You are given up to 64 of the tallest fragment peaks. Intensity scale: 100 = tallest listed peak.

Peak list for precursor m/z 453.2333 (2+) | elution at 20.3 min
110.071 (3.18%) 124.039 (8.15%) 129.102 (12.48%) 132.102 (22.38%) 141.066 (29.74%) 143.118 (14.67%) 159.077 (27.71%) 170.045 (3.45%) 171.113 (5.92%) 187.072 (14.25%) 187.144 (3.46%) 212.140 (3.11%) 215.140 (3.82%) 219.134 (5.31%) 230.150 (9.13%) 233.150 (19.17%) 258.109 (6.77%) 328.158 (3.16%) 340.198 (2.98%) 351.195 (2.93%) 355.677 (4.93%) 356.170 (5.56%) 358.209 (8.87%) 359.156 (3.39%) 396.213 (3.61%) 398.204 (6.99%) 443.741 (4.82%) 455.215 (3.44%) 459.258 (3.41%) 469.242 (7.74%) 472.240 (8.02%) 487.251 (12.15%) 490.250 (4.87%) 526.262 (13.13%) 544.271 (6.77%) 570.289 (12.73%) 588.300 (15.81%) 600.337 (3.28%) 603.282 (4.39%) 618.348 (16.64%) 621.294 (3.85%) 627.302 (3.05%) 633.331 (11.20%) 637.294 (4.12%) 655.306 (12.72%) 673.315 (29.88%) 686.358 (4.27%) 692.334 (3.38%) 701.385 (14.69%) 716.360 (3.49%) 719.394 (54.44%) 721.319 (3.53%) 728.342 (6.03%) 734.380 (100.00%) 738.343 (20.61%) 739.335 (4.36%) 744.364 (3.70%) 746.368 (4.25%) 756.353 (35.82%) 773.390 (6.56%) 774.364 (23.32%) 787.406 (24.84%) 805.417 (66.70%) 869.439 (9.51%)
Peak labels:
y1+ 132.102
a2+ 159.077
b2+ 187.072
internal-TK-H2O 212.140
y2-H2O+ 215.140
internal-TK 230.150
y2+ 233.150
internal-QE 258.109
b6-H2O++ 328.158
internal-TKQ-H2O 340.198
y6-H2O++ 351.195
internal-TKQ 358.209
internal-QET 359.156
b4-H2O+ 398.204
y4-H2O+ 472.240
internal-ETKQ 487.251
y4+ 490.250
b5-H2O+ 526.262
b5+ 544.271
y5-H2O+ 600.337
y5+ 618.348
b6-H2O+ 655.306
b6+ 673.315
y6-H2O+ 701.385
y6+ 719.394
a7+ 746.368
b7-H2O+ 756.353
b7+ 774.364
Top hit: GETKQETL
Reliability: confident, 99%
Competing matches: none found
Modified residues: none
Formula: C37H64N10O16
Monoisotopic mass: 904.4502 Da
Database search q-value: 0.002
Observed mass: 904.452 Da
Order not fixed by the main ion series: G1-E2
Apparently also in the isolation window: VATNRGSSL, charge 2, m/z 452.75; its peaks: b2+ 171.113, y2+ 219.134, y6+ 633.331, b7+ 686.358, y7+ 734.380, b8+ 773.390, y8+ 805.417

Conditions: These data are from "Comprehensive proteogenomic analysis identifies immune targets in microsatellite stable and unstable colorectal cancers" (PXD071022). Taxonomy: Homo sapiens. Recorded for this sample: material: primary tumor tissue (large intestine); clinical group: colorectal adenocarcinoma; extract: HLA class I peptides (W6/32 immunoprecipitation). A protease was not used on the sample before the peptides were measured. Instrument used: Orbitrap Ascend.